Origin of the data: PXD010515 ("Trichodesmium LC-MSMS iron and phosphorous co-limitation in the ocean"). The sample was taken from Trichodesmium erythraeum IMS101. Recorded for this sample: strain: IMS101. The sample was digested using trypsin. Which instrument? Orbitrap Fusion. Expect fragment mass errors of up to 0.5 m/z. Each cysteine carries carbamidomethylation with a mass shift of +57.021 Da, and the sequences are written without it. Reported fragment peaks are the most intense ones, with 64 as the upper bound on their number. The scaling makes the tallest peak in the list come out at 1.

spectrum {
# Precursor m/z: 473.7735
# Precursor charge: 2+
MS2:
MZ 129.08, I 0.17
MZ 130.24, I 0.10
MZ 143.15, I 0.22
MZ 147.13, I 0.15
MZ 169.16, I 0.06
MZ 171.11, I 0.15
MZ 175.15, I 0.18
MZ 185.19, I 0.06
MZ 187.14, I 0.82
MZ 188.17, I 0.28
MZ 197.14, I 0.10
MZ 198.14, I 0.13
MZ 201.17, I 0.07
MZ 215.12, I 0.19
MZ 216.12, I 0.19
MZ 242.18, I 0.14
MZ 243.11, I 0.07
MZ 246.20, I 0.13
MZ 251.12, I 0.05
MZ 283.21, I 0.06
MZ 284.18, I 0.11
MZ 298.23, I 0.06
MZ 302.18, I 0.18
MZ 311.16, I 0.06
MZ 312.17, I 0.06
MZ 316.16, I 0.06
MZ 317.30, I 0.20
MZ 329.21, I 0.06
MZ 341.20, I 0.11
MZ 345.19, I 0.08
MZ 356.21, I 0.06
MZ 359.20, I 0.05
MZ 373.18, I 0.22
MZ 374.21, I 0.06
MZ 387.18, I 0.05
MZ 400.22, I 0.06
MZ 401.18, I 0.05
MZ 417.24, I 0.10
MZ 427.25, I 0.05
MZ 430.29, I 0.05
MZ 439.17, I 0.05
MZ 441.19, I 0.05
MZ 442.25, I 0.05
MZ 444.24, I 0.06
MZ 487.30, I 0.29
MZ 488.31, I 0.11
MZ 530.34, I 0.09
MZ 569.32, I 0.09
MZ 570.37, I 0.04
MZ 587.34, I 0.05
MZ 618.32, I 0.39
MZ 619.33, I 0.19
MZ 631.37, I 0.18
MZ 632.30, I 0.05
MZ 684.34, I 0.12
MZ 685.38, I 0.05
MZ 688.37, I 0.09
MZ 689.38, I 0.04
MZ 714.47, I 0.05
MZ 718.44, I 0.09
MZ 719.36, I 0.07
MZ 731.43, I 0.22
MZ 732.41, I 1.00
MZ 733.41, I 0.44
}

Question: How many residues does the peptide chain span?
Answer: 9 residues long.

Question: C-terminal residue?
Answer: Lysine, written K.

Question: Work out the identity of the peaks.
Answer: 147.13: y1 +K | 246.20: y2 +V | 317.30: y3 +A | 430.29: y4 +I | 487.30: y5 +G | 618.32: y6 +M | 731.43: y7 +L | 216.12: b2 +NT | 329.21: b3 +L | 129.08: y1-H2O | 714.47: y7-NH3 | 198.14: b2-H2O | 311.16: b3-H2O | 684.34: b7-NH3 | 488.31: y5 isotope | 619.33: y6 isotope | 685.38: b7-NH3 isotope

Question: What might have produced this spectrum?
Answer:
1. NTLMGIAVK | 0.99

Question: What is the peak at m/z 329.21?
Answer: The peak at m/z 329.21 is assigned to b3, which represents the first 3 residues (NTL), charge 1+.

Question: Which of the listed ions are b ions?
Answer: b2 and b3.